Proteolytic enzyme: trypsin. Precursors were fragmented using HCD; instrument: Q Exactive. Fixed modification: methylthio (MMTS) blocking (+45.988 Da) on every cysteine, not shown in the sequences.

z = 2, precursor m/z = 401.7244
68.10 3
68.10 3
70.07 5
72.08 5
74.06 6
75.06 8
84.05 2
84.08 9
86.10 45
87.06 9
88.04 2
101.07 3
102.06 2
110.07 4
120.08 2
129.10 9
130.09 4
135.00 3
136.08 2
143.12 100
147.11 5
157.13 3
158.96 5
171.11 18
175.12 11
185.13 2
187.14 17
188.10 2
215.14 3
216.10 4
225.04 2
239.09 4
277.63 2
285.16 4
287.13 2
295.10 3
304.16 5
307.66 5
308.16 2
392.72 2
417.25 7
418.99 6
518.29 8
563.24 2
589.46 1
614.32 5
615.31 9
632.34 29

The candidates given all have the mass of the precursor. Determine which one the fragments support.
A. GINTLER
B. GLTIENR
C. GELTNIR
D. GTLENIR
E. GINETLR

Answer A: GINTLER. A count of matched b and y ions gives 7 for A, 3 for B, 1 for C, 1 for D and 5 for E.

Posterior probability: 99%
Assignments:
ion	m/z
immonium T	74.06
immonium E-H2O	84.05
immonium L/I	86.10
immonium N	87.06
immonium E	102.06
a_2	143.12
b_2	171.11
y_1	175.12
internal TL-CO	187.14
internal NT-CO	188.10
internal TL	215.14
internal NT	216.10
b_3	285.16
y_2-NH3	287.13
y_2	304.16
y_5-H2O²⁺	307.66
y_5-NH3²⁺	308.16
parent-H2O²⁺	392.72
y_3	417.25
y_4	518.29
y_5-H2O	614.32
y_5-NH3	615.31
y_5	632.34